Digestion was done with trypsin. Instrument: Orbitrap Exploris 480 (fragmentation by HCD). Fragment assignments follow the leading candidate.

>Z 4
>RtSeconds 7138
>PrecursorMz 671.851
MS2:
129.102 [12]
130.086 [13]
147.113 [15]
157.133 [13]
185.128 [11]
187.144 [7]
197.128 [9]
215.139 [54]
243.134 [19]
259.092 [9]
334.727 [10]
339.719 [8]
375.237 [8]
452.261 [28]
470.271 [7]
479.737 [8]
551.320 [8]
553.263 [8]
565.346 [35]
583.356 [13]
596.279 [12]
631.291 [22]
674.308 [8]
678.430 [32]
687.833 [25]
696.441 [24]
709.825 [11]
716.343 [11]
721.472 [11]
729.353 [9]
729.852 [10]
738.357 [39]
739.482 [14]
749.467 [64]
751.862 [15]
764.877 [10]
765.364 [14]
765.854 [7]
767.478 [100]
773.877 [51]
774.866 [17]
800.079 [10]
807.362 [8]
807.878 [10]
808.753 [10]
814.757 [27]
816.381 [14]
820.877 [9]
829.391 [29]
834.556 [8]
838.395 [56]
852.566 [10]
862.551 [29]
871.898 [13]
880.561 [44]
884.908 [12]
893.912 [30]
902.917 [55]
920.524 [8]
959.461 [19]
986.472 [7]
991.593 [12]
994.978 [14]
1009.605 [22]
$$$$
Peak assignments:
m/z 147.113: y1
m/z 551.320: y5
m/z 920.524: y8
m/z 631.291: y11^2
m/z 687.833: y12^2
m/z 738.357: y13^2
m/z 773.877: y14^2
m/z 838.395: y15^2
m/z 902.917: y16^2
m/z 959.461: y17^2
m/z 994.978: y18^2
m/z 814.757: y22^3
m/z 243.134: b2
m/z 470.271: b4
m/z 583.356: b5
m/z 696.441: b6
m/z 767.478: b7
m/z 880.561: b8
m/z 1009.605: b9
m/z 129.102: y1-H2O
m/z 130.086: y1-NH3
m/z 729.353: y13-H2O^2
m/z 764.877: y14-H2O^2
m/z 765.364: y14-NH3^2
m/z 829.391: y15-H2O^2
m/z 893.912: y16-H2O^2
m/z 986.472: y18-NH3^2
m/z 452.261: b4-H2O
m/z 565.346: b5-H2O
m/z 678.430: b6-H2O
m/z 339.719: b6-H2O^2
m/z 749.467: b7-H2O
m/z 375.237: b7-H2O^2
m/z 862.551: b8-H2O
m/z 991.593: b9-H2O
m/z 215.139: a2
m/z 739.482: a7
m/z 852.566: a8
m/z 157.133: internal IA-CO
m/z 185.128: internal IA
m/z 259.092: internal EE
m/z 729.852: y13-H2O^2 M+1
ID: EIARLLALEEATLSTDLQQGYALK with a calcium ion in place of two protons (+37.947 Da) (unlocalised) [90%]
Observed mass: 2683.375 Da